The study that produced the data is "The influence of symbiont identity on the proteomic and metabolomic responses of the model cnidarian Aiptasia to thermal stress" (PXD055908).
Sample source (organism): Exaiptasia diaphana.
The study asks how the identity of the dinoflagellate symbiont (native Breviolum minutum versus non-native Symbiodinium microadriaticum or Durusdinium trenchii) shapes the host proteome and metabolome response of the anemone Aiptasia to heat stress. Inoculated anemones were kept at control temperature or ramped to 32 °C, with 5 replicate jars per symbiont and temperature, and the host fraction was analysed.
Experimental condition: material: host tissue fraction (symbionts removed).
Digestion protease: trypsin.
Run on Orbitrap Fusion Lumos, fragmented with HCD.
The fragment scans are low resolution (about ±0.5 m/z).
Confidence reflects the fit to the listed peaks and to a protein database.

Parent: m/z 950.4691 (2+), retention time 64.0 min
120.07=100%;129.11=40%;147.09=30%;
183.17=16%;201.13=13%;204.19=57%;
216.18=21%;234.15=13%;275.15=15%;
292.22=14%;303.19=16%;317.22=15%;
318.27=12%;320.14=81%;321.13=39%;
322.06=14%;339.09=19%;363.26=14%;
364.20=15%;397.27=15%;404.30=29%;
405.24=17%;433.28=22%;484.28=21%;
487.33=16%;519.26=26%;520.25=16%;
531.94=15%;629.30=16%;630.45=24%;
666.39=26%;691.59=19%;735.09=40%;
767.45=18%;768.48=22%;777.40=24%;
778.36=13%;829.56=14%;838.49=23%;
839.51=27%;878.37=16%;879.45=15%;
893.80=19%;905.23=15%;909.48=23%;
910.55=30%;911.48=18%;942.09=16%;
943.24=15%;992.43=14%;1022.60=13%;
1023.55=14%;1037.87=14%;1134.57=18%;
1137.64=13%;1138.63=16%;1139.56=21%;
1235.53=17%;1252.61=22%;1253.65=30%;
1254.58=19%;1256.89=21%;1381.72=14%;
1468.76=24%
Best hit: DGFISKDDLAATFDSLGK (0.99)
Modified residues: none; Calculated mass: 1898.9262 Da; Share of listed intensity explained: 46%; Bonds covered: 15 of 17; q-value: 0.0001; Residues the ladder does not order: D1-F3
Explained peaks: 147.09: y1, 204.19: y2, 317.22: y3, 404.30: y4, 519.26: y5, 666.39: y6, 767.45: y7, 838.49: y8, 909.48: y9, 1022.60: y10, 1137.64: y11, 1252.61: y12, 320.14: b3, 433.28: b4, 520.25: b5, 878.37: b8, 531.94: b10(2+), 1381.72: b13, 129.11: y1-H2O, 630.45: b6-H2O, 292.22: a3, 1468.76: a14, 120.07: imm F